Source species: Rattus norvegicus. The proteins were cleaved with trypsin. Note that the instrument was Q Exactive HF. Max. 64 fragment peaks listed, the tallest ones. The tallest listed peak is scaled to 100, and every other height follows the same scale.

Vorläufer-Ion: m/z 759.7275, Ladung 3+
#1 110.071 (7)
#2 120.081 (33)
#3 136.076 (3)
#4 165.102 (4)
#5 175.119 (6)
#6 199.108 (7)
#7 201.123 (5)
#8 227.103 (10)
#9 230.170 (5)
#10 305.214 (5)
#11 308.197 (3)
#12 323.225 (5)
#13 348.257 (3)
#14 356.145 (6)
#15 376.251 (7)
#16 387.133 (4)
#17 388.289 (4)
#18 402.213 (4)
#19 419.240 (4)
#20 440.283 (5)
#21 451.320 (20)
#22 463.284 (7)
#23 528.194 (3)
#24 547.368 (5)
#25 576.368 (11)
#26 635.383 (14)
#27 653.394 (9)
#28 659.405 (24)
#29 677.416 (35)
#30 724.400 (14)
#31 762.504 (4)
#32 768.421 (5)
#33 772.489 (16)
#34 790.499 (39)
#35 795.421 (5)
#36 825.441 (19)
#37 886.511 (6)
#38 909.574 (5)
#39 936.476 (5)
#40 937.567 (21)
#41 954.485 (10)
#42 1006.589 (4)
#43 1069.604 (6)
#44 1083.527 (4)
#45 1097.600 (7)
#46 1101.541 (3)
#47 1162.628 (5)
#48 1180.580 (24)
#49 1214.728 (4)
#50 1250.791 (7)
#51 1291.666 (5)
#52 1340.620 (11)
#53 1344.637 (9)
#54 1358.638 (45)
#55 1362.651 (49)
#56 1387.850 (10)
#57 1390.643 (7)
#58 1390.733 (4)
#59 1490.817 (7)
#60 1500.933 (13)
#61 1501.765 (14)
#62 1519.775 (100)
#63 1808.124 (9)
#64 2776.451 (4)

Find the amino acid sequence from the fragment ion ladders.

Precursor m/z 759.7275 at 3+ works out to 2276.161 Da neutral mass.

y series, C-terminal residue first, counted from water plus a proton (19.018):
y1 451.320: +432.302 = K(+304.21)
y(n) 653.394: +202.074 = perhaps A + M, or D + S (order unknown)
y(n) 768.421: +115.027 = D
y(n) 825.441: +57.020 = G
y(n) 954.485: +129.044 = E
y(n) 1083.527: +129.042 = E
y(n) 1180.580: +97.053 = P
y(n) 1340.620: +160.040 = C(+57.02)
The last y ion falls 936.55 short of MH+, which corresponds to unidentified residues

b series read N-terminus first; origin at a proton (1.007):
b1 376.251: +375.244 = A with the terminal +304.21
b2 463.284: +87.033 = S
b3 576.368: +113.084 = L/I
b4 677.416: +101.048 = T
b5 790.499: +113.083 = L/I
b6 937.567: +147.068 = F
b7 1097.600: +160.033 = C(+57.02)

From these steps alone: [+304.2071]-ASLTLFC[+57.0215]PEEGD[gap 202.074]K[+304.2071]. Any L could be I.

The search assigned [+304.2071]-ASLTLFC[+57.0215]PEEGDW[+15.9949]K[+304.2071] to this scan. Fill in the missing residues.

202.074 = W[+15.9949] (calculated 202.074)
Peptide mass: 2276.164 Da (calculated).

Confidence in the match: very likely
Labelled peaks: 451.320 (y1+), 653.394 (y2+), 768.421 (y3+), 825.441 (y4+), 954.485 (y5+), 1083.527 (y6+), 1180.580 (y7+), 1340.620 (y8+), 376.251 (b1+), 463.284 (b2+), 576.368 (b3+), 677.416 (b4+), 790.499 (b5+), 937.567 (b6+), 1097.600 (b7+), 635.383 (y2-H2O+), 936.476 (y5-H2O+), 659.405 (b4-H2O+), 772.489 (b5-H2O+), 348.257 (a1+), 762.504 (a5+), 909.574 (a6+), 1069.604 (a7+), 199.108 (int PE-CO), 201.123 (int SL), 227.103 (int PE), 356.145 (int PEE), 387.133 (int C[+57.0215]PE), 528.194 (int PEEGD), 120.081 (imm F), 305.214 (cleaved tag)